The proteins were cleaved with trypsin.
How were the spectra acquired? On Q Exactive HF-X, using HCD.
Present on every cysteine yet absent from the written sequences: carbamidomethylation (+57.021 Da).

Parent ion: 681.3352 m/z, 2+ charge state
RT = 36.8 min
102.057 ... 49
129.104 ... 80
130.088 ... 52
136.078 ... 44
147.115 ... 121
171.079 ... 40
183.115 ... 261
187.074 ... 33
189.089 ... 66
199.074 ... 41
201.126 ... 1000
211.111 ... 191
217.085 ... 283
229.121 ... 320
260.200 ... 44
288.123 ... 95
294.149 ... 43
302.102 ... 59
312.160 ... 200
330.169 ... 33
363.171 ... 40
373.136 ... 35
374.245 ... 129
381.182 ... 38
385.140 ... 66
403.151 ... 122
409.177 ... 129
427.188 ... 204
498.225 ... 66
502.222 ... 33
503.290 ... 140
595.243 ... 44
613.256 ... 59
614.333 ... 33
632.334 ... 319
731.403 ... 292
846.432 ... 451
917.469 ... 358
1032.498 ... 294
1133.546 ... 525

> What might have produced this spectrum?
EVTDADVEENIK 99%

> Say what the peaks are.
201.126 is a2 | 1133.546 is y10 | 846.432 is y7 | 917.469 is y8 | 229.121 is b2 | 632.334 is y5 | 1032.498 is y9 | 731.403 is y6 | 217.085 is internal TD | 427.188 is b4-H2O | 312.160 is b3-H2O | 211.111 is b2-H2O | 503.290 is y4 | 374.245 is y3 | 403.151 is internal TDAD | 147.115 is y1 | 288.123 is internal TDA | 129.104 is y1-H2O | 498.225 is b5-H2O | 189.089 is internal TD-CO | 613.256 is b6-H2O | 302.102 is internal DAD | 130.088 is y1-NH3 | 102.057 is a1 | 260.200 is y2 | 199.074 is internal TD-H2O | 330.169 is b3 | 187.074 is internal DA

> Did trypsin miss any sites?
Zero missed sites.

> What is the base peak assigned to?
That peak, m/z 201.126, is a2: the first 2 residues (EV), charge 1+, minus CO.